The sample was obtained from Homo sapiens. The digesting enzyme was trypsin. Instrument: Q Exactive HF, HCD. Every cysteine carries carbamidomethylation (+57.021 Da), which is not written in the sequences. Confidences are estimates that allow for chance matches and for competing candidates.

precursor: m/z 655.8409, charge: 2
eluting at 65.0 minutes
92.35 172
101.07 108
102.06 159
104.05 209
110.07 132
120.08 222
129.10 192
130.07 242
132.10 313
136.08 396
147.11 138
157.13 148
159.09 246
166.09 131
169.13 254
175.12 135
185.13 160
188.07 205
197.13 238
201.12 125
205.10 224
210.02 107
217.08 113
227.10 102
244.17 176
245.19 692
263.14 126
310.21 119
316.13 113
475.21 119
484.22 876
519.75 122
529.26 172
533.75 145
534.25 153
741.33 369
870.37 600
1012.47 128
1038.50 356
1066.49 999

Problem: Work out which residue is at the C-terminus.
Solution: Leucine or isoleucine, symbol L/I.

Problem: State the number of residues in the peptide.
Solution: The peptide has 11 residues.

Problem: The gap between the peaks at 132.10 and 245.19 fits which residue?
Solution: Subtraction gives 113.09, which matches the residue mass of leucine or isoleucine (L/I) (113.08).

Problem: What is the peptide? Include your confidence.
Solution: AWRDPDEPVLL
Confidence: 99%

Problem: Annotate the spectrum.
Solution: [(132.10, "y1+"), (245.19, "y2+"), (529.26, "b4+"), (741.33, "b6+"), (870.37, "b7+"), (484.22, "b8++"), (1066.49, "b9+"), (533.75, "b9++"), (475.21, "b8-H2O++"), (1038.50, "a9+"), (169.13, "internal PV-CO"), (197.13, "internal PV"), (227.10, "internal EP"), (310.21, "internal PVL"), (102.06, "Imm-E"), (159.09, "Imm-W"), (534.25, "b9++ iso1")]

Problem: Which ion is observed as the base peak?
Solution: The identity of the m/z 1066.49 peak is b9+: the first 9 residues (AWRDPDEPV), charge 1+.

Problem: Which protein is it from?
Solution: Aldo-keto reductase family 1 member A1 (AKR1A1, P14550), residues 219 to 229.

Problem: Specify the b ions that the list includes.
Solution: b4, b6, b7, b8 and b9.